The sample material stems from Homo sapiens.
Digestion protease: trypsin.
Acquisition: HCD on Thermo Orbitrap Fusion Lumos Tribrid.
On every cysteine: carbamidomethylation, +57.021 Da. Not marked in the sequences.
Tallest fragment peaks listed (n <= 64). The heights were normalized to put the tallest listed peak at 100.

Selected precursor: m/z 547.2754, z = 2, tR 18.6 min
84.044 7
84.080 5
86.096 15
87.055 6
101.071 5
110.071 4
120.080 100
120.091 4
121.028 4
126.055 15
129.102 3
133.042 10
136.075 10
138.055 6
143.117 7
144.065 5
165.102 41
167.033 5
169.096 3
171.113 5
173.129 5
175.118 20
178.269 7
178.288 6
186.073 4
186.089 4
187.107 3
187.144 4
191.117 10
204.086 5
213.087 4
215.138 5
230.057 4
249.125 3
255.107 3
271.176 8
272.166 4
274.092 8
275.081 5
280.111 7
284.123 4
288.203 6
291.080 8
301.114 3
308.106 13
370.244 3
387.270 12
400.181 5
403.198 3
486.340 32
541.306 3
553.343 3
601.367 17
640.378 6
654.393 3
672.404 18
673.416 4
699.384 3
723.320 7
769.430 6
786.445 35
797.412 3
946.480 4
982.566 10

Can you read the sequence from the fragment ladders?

The neutral mass is 1092.536 Da for the 2+ precursor at m/z 547.2754.

Starting from water plus a proton (19.018), the y series reads from the C-terminus:
y1 175.118: +156.100 = R
y2 288.203: +113.085 = L/I
y3 387.270: +99.067 = V
y4 486.340: +99.070 = V
y5 601.367: +115.027 = D
y6 672.404: +71.037 = A
y7 786.445: +114.041 = N
y8 946.480: +160.035 = C(+57.02)
Gap from the last y ion to MH+: 147.06 = F

FCNADVVIR matches; calculated mass 1092.539 Da. These steps cannot tell L from I.

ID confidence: very high
Fragment matches: [(175.118, "y1"), (288.203, "y2"), (387.270, "y3"), (486.340, "y4"), (601.367, "y5"), (672.404, "y6"), (786.445, "y7"), (946.480, "y8"), (308.106, "b2"), (271.176, "y2-17"), (370.244, "y3-17"), (654.393, "y6-18"), (280.111, "a2"), (275.081, "internal-CN"), (301.114, "internal-NAD"), (400.181, "internal-NADV"), (86.096, "immonium L/I"), (87.055, "immonium N"), (120.080, "immonium F"), (133.042, "immonium C(cam)")]